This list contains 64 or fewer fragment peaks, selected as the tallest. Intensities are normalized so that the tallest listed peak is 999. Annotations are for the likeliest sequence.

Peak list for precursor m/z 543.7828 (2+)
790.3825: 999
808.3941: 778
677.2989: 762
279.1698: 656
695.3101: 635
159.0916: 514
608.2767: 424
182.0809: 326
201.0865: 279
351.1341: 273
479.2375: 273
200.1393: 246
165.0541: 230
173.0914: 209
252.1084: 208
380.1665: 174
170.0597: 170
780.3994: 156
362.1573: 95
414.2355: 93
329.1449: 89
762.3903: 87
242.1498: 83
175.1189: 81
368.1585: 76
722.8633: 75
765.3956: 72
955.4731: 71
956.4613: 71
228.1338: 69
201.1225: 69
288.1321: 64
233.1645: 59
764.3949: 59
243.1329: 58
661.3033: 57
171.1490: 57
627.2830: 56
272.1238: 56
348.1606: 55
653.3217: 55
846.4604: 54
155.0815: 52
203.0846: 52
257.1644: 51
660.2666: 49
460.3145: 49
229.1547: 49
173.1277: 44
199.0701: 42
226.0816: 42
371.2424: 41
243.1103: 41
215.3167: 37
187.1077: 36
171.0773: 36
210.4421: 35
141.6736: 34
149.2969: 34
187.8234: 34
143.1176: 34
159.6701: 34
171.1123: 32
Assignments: 279.1698 is y2, 252.1084 is b2, 380.1665 is b3, 479.2375 is b4, 608.2767 is b5, 695.3101 is b6, 348.1606 is b6²⁺, 808.3941 is b7, 955.4731 is b8, 362.1573 is b3-H2O, 677.2989 is b6-H2O, 790.3825 is b7-H2O, 780.3994 is a7, 173.1277 is internal SI-CO, 200.1393 is internal QV-CO, 201.1225 is internal SI, 228.1338 is internal QV, 243.1103 is internal NQ
Proposed peptides: {"HNQVESIFL": "near certain, 99%"}
Elemental formula: C49H75N13O15
Precursor error: +0.4 ppm
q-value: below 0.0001
Measured neutral mass: 1085.551 Da
Specificity: one end was not made by the enzyme
Stretches of unproven order: H1-N2

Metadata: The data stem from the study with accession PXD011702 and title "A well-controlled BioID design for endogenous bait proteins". Derived from Homo sapiens. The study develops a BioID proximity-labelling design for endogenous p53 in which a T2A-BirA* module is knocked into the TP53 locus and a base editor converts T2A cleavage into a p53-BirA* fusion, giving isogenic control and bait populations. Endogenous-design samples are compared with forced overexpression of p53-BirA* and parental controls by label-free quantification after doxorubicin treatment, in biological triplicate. Sample conditions: strain: HCT116; material: cells; treatment: doxorubicin and biotin; dose: doxorubicin 1 µM; biotin 50 µM; time: 24 h; medium: McCoy's 5A with dialyzed FBS; extract: streptavidin enrichment of biotinylated proteins. Proteolytic enzyme: trypsin. Measurements were performed with Q Exactive as the instrument. Processing: isotope clusters collapsed and converted to charge 1; other peaks left as measured.